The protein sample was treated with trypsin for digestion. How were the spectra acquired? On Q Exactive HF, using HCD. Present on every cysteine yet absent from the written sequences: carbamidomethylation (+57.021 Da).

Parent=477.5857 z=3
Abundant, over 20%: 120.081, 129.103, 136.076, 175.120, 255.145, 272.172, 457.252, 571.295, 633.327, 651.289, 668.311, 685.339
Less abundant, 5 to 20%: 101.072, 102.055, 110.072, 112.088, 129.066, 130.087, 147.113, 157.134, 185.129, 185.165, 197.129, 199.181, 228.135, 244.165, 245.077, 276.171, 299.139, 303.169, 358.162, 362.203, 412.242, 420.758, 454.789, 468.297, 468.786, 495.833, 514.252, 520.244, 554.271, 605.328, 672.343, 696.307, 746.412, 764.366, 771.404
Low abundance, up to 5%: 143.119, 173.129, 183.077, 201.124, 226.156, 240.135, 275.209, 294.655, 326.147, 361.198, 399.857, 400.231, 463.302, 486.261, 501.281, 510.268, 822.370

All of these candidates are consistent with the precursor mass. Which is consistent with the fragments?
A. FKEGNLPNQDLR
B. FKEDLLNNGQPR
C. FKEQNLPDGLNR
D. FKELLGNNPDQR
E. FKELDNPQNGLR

Chosen: B (FKEDLLNNGQPR). b and y ions that find a matching peak: 2 for A, 10 for B, 2 for C, 2 for D and 3 for E.

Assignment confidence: firm, 99%
Peak identities:
m/z 175.12: y1
m/z 272.17: y2
m/z 400.23: y3
m/z 457.25: y4
m/z 571.30: y5
m/z 685.34: y6
m/z 276.17: b2
m/z 520.24: b4
m/z 633.33: b5
m/z 746.41: b6
m/z 255.15: y2-NH3
m/z 554.27: y5-NH3
m/z 668.31: y6-NH3
m/z 605.33: a5
m/z 228.14: int LN
m/z 245.08: int ED
m/z 358.16: int EDL
m/z 486.26: int KEDL
m/z 101.07: immonium Q
m/z 102.06: immonium E
m/z 112.09: immonium R-NH3
m/z 120.08: immonium F